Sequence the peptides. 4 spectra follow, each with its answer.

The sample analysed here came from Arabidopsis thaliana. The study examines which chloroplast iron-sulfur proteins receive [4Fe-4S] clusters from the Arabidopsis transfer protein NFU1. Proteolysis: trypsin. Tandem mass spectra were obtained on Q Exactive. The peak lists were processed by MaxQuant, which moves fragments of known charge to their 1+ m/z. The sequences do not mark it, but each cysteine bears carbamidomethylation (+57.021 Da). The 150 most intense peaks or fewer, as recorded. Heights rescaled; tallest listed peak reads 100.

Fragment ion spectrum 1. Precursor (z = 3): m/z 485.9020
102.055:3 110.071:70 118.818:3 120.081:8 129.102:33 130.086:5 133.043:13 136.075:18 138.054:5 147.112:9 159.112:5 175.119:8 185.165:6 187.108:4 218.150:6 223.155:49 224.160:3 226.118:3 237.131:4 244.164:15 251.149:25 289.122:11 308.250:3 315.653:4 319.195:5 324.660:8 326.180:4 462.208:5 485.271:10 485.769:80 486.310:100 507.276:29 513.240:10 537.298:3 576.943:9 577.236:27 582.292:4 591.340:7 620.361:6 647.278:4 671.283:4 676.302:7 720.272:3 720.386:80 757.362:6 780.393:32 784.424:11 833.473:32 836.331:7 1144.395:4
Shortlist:
1) TRGM[Oxidation]DVCISTTAK 0.99
Mods: oxidation on M4
From protein: Large ribosomal subunit protein uL5c (RPL5, O04603)
Position in protein: 204-216
Peaks accounted for:
147.112 → y1
218.150 → y2
319.195 → y3
507.276 → y5
620.361 → y6
780.393 → y7
462.208 → b4
577.236 → b5
289.122 → b5++
676.302 → b6
836.331 → b7
129.102 → y1-H2O
130.086 → y1-NH3
513.240 → b5-CH4SO
133.043 → immonium C(cam)

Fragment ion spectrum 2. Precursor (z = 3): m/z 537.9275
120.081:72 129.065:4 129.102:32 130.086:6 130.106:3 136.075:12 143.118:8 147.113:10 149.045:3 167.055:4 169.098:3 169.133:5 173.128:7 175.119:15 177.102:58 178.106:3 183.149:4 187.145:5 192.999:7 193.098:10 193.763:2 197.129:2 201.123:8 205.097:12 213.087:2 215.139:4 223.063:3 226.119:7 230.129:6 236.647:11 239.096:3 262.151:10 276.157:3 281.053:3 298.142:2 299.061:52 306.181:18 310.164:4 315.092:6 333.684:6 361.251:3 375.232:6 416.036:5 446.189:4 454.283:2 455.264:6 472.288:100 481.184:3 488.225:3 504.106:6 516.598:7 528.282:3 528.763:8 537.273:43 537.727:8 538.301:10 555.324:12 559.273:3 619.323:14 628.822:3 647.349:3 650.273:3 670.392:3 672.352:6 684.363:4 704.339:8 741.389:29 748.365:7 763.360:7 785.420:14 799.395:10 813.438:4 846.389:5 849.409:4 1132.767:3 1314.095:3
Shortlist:
1) GFSDKDLTEM[Oxidation]PLSR 0.99
Mods: oxidation on M10
Peaks accounted for:
175.119 → y1
262.151 → y2
375.232 → y3
472.288 → y4
236.647 → y4++
619.323 → y5
310.164 → y5++
748.365 → y6
849.409 → y7
704.339 → y12++
205.097 → b2
650.273 → b6
763.360 → b7
454.283 → y4-H2O
455.264 → y4-NH3
555.324 → y5-CH4SO
684.363 → y6-CH4SO
846.389 → b8-H2O
488.225 → b9-H2O++
177.102 → a2
173.128 → int. LS-CO
187.145 → int. LT-CO
197.129 → int. LT-H2O
201.123 → int. LS
215.139 → int. LT
446.189 → int. SDKD
120.081 → immonium F
178.106 → a2 M+1

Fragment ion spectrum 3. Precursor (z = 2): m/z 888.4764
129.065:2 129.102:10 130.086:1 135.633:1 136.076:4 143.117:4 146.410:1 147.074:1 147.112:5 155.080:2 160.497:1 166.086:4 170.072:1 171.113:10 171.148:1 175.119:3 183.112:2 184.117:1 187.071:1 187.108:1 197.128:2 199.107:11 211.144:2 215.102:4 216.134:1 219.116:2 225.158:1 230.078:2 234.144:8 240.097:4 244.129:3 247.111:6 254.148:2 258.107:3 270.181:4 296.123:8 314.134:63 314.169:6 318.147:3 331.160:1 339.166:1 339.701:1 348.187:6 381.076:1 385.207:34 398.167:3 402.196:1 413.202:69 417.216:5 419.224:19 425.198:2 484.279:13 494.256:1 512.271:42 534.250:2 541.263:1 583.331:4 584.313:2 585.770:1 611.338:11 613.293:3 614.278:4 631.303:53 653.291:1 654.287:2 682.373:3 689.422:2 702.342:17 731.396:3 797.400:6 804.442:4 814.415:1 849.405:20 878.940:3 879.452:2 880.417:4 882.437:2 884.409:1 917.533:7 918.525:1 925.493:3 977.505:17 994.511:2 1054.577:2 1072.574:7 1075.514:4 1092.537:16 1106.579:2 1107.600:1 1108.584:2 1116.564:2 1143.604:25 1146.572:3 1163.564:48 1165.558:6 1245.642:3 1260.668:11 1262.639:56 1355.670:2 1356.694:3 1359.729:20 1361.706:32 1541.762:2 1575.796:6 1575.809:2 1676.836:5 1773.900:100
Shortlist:
1) VAVM[Oxidation]VDDIIDTAGTIVK 0.90
Mods: oxidation on M4
Peaks accounted for:
147.112 → y1
689.422 → y7
804.442 → y8
917.533 → y9
1260.668 → y12
1359.729 → y13
171.113 → b2
270.181 → b3
417.216 → b4
631.303 → b6
129.102 → y1-H2O
130.086 → y1-NH3
613.293 → b6-H2O
143.117 → a2

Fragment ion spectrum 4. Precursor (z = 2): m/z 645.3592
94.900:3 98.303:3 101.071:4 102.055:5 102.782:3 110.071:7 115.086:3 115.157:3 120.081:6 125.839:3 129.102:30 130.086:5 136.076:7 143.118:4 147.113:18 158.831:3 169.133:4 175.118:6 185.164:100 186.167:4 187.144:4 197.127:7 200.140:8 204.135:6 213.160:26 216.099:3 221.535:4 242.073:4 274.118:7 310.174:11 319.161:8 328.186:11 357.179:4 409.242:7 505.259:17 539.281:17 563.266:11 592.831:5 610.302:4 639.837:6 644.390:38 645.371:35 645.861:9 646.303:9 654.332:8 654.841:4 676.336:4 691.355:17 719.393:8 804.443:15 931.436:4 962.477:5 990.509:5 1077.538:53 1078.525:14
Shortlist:
1) IVSWIKTEGEK 0.99
Mods: none
Peaks accounted for:
147.113 → y1
563.266 → y5
691.355 → y6
804.443 → y7
990.509 → y8
1077.538 → y9
539.281 → y9++
213.160 → b2
129.102 → y1-H2O
130.086 → y1-NH3
185.164 → a2
274.118 → int. SW
102.055 → immonium E
186.167 → a2 M+1